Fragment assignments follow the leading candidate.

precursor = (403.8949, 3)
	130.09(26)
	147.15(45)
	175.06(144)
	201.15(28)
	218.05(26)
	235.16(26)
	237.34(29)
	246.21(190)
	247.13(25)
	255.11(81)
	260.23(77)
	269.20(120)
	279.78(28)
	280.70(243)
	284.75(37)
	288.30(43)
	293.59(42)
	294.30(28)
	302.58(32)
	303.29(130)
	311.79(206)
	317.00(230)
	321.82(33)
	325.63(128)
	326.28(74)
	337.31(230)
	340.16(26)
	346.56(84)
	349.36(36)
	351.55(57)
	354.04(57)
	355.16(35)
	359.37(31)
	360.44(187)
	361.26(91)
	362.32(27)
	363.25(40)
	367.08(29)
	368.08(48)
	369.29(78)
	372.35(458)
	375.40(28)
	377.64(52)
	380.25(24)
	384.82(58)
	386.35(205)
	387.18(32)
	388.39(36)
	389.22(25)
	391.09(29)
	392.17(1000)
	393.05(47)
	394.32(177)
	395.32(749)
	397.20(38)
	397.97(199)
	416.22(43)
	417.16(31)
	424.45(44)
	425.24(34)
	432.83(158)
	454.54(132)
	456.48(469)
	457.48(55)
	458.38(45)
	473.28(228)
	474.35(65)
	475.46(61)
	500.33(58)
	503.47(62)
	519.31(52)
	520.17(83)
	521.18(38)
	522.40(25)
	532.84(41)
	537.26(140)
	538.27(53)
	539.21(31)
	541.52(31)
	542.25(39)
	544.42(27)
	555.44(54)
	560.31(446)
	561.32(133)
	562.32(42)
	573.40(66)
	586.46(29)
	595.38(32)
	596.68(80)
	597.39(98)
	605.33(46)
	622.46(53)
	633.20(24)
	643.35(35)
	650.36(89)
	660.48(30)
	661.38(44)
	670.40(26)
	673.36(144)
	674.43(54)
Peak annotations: 175.06 is y1 +R, 416.22 is y3 +QL, 473.28 is y4 +G, 560.31 is y5 +S, 280.70 is y5++, 673.36 is y6 +L, 337.31 is y6++, 537.26 is b5, 269.20 is b5++, 650.36 is b6 +L, 325.63 is b6++, 474.35 is y4 13C, 538.27 is b5 13C, 561.32 is y5 13C, 674.43 is y6 13C
Interpretation: QSHAILSGQLR - 0.99
Modified residues: none
Molecular formula: C51H88N18O16
Precursor error: +0.2 ppm
Cleavages seen: 5 of 10
From protein: Phosphate acetyltransferase (CHLRE_09g396650v5, A8IZZ9)
Location: 238-248
Protein's organism: Chlamydomonas reinhardtii
Precursor neutral mass: 1208.663 Da
Stretches of unproven order: Q1-I5, Q9-L10

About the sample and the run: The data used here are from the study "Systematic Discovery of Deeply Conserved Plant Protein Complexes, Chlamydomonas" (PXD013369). The sample derives from Chlamydomonas reinhardtii. Experimental condition: run type: fraction series; strain: UTEX 2337 (cell wall-less); material: whole cells; extract: nuclear extract (CelLytic PN kit); method: size exclusion fractionation (BioSep-SEC-s4000), Orbitrap Fusion; fraction: 27. The peptides come from proteins digested with trypsin. Low-resolution MS/MS; allow 0.5 m/z on fragment masses.